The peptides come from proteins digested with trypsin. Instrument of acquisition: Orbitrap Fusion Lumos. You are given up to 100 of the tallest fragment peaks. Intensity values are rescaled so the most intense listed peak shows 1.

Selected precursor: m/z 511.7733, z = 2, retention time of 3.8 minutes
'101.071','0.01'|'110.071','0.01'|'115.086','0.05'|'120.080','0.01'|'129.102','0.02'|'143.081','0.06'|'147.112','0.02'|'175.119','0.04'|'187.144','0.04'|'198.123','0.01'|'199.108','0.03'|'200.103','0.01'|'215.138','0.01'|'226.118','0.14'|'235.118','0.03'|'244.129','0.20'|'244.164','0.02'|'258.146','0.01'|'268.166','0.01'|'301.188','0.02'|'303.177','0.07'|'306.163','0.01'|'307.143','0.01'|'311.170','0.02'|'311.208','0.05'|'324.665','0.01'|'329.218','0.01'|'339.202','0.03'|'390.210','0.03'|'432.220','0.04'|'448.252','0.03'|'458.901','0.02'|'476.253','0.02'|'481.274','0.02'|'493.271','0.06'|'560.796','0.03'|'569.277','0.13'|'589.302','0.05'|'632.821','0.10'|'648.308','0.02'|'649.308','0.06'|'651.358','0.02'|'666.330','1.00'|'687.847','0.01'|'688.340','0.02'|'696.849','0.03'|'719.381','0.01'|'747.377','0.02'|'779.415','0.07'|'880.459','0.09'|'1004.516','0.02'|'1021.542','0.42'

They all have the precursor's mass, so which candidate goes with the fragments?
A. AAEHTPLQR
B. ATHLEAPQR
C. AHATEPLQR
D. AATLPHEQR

D fits best. How many b and y ions does each candidate match? 5 for A, 3 for B, 3 for C and 11 for D.

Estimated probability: 0.99
Fragment ions:
y5 666.33
b3 244.13
b3-H2O 226.12
y4 569.28
y7 880.46
y6 779.42
y2 303.18
y5-NH3 649.31
b2 143.08
a2 115.09
y1 175.12
y3 432.22
int. TL-CO 187.14
b4-H2O 339.20
int. PH 235.12
y6^2 390.21
y8^2 476.25
imm Q 101.07
y5-H2O^2 324.67
int. TL 215.14
imm H 110.07